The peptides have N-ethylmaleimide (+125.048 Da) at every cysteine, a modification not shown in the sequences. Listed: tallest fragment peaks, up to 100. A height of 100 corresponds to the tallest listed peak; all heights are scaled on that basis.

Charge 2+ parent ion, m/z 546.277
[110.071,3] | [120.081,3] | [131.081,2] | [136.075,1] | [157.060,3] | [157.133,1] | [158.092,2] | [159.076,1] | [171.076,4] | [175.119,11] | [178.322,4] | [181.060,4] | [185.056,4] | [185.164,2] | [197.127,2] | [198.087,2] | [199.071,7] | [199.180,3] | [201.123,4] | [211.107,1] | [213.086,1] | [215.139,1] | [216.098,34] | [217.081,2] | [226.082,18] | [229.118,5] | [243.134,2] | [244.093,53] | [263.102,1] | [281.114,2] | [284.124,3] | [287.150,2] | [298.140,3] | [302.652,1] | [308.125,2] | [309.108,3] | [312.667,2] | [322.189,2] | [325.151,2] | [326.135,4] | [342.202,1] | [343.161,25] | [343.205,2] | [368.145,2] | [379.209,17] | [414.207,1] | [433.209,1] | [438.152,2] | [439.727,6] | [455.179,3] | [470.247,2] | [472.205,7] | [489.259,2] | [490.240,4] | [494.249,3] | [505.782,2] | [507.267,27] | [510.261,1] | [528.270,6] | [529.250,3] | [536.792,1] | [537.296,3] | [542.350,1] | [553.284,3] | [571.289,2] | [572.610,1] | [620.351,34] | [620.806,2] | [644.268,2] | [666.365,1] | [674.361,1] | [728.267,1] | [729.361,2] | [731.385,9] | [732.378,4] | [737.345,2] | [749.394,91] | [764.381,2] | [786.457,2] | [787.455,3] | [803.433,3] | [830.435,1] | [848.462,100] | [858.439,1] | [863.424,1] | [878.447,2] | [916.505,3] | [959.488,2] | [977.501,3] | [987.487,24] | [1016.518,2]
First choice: NEVEIQGFR (99%)
Mods: none | Chemical formula: C47H74N14O16 | Calculated monoisotopic mass: 1090.5407 Da | Bond coverage: 8 of 8 | Observed mass: 1090.539 Da
What each peak is: y7 (848.462), y6 (749.394), b2 (244.093), a2 (216.098), y5 (620.351), y4 (507.267), b3 (343.161), b2-H2O (226.082), y3 (379.209), y1 (175.119), y6-H2O (731.385), b4 (472.205), int(EV) (229.118), y4-NH3 (490.240), int(EV-CO) (201.123), b3-NH3 (326.135), y8 (977.501), F immonium (120.081), b4-NH3 (455.179), b3-H2O (325.151), y8 2+ (489.259), int(EI) (243.134), y2 (322.189), y1-NH3 (158.092), y8-H2O (959.488), int(VEI) (342.202), int(EV-H2O) (211.107), int(EI-CO) (215.139)

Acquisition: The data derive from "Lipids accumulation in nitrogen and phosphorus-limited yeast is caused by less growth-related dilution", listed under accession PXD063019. Species listed for the study: Yarrowia lipolytica and Rhodotorula toruloides. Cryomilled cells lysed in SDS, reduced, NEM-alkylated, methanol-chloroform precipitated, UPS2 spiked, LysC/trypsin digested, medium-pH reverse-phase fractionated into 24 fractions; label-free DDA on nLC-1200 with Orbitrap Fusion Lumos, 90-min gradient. Sample details: strain: IFO0880; material: cells; method: label-free data-dependent acquisition, Orbitrap Fusion Lumos. The sample was digested using trypsin. For these spectra the fragmentation method was HCD.